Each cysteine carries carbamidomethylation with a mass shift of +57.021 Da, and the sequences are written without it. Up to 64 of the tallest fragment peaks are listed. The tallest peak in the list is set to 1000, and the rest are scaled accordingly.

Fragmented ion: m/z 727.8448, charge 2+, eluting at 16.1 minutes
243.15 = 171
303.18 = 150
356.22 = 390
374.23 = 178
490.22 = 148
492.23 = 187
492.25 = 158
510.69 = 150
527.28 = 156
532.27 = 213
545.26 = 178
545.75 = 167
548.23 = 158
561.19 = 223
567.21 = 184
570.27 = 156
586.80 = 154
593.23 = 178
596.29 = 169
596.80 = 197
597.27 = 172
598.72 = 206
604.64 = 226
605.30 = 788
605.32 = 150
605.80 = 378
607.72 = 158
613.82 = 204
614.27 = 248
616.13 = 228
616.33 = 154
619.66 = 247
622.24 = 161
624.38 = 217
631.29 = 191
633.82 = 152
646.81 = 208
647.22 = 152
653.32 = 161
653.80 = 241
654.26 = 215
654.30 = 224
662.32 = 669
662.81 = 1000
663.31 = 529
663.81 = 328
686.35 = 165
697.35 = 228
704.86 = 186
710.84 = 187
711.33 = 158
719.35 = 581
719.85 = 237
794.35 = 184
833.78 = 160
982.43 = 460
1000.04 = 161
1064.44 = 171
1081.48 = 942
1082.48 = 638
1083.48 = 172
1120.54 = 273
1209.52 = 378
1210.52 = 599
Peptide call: YGNSDRTSTVQNL, near certain, 99%
Monoisotopic mass: 1453.6797 Da | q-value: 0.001 | Organism: Homo sapiens | Neutral mass: 1453.675 Da | Order not shown by the fragments: Y1-N3, S4-T7, S8-T9
Annotated peaks:
356.22  y3-18
374.23  y3
605.30  b11^2+
662.32  b12^2+
794.35  b7
982.43  b9
1064.44  b10-17
1081.48  b10
1082.48  b10 M+1
1120.54  y10
1209.52  b11

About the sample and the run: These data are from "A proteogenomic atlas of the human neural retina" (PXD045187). Organism of origin: Homo sapiens. Recorded for this sample: material: neural retina; clinical group: healthy (no visual impairment). For digestion, chymotrypsin was used. Recorded on timsTOF Pro 2. Fragment tolerance: 0.5 m/z.